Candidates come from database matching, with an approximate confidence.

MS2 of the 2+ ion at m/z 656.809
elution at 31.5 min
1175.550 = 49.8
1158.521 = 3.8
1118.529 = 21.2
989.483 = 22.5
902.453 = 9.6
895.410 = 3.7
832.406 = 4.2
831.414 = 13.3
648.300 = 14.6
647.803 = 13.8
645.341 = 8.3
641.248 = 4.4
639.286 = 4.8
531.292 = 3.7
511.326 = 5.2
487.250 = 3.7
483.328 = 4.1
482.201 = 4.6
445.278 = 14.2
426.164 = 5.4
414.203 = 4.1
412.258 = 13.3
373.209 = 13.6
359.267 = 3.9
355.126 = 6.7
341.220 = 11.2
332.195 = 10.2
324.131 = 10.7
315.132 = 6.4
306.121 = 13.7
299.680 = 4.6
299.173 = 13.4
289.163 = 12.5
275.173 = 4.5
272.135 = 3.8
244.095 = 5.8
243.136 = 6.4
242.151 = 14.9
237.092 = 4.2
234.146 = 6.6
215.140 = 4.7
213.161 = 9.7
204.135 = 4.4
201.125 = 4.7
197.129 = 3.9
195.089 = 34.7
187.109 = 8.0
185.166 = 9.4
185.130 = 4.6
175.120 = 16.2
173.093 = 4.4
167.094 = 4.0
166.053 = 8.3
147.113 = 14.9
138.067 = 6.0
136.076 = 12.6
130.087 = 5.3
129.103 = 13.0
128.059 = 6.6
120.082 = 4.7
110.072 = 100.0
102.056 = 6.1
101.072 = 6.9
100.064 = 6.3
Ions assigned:
175.120	y1
289.163	y2
531.292	y4
645.341	y5
831.414	y6
902.453	y7
989.483	y8
1118.529	y9
1175.550	y10
195.089	b2
324.131	b3
482.201	b5
895.410	b8
272.135	y2-NH3
1158.521	y10-NH3
306.121	b3-H2O
167.094	a2
647.803	precursor-H2O^2
648.300	precursor-NH3^2
215.140	internal-LE-CO
243.136	internal-LE
244.095	internal-EN
102.056	immonium E
110.072	immonium H
Sequence: HGESAWNLENR [0.99]
Elemental formula: C55H81N19O19
Calculated monoisotopic mass: 1311.5956 Da
Intensity explained: 57%
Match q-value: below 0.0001
Species: Homo sapiens
Neutral mass: 1311.603 Da
Order not shown by the fragments: none

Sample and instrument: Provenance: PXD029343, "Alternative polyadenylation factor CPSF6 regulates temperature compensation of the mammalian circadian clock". Sample source (organism): Homo sapiens. Sample details: strain: U-2 OS; material: cells. Proteolysis was carried out with trypsin. Note that the data were acquired on Q Exactive HF with HCD fragmentation.